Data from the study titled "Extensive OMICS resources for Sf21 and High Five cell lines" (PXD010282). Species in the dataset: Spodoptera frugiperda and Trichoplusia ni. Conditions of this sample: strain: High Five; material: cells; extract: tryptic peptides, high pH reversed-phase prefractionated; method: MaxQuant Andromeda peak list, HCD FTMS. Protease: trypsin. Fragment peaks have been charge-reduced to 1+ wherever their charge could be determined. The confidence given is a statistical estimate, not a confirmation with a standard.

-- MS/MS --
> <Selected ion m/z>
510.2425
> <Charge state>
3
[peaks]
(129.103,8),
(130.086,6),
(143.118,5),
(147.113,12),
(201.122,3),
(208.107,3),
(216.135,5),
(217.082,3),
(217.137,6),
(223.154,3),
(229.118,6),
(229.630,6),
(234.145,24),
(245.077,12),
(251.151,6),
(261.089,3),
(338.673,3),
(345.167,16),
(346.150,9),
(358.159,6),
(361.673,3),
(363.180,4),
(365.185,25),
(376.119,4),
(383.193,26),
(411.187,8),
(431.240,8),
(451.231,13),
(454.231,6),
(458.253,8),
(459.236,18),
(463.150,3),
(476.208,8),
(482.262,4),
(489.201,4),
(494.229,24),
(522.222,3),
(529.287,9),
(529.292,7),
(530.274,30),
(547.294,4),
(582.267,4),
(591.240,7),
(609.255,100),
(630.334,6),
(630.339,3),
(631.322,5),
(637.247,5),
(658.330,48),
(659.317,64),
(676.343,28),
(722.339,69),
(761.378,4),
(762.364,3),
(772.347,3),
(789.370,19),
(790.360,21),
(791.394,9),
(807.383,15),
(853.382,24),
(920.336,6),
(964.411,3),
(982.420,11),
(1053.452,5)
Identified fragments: 147.11 y1 +K | 234.15 y2 +S | 365.19 y3 +M | 494.23 y4 +E | 609.26 y5 +D | 722.34 y6 +L | 361.67 y6^2 | 853.38 y7 +M | 982.42 y8 +E | 1053.45 y9 +A | 363.18 b3 +QPH | 547.29 b5 +LA | 676.34 b6 +E | 338.67 b6^2 | 807.38 b7 +M | 129.10 y1-H2O | 130.09 y1-NH3 | 216.14 y2-H2O | 591.24 y5-H2O | 964.41 y8-H2O | 208.11 b2-H2O | 345.17 b3-H2O | 346.15 b3-NH3 | 458.25 b4-H2O | 459.24 b4-NH3 | 229.63 b4-H2O^2 | 529.29 b5-H2O | 530.27 b5-NH3 | 658.33 b6-H2O | 659.32 b6-NH3 | 789.37 b7-H2O | 790.36 b7-NH3 | 201.12 int(LD-CO) | 217.08 int(DE-CO) | 223.15 int(HL-CO) | 229.12 int(LD) | 245.08 int(DE) | 251.15 int(HL) | 261.09 int(EM) | 358.16 int(LDE) | 376.12 int(DEM) | 451.23 int(HLAE) | 463.15 int(DEMS) | 489.20 int(EMLD)
What it could be:
  QPHLAEMLDEMSK (99%)
Modifications: none
Monoisotopic mass: 1527.7062 Da
Explained intensity: 84%
Cleavages seen: 10 of 12
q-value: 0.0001
Neutral mass: 1527.706 Da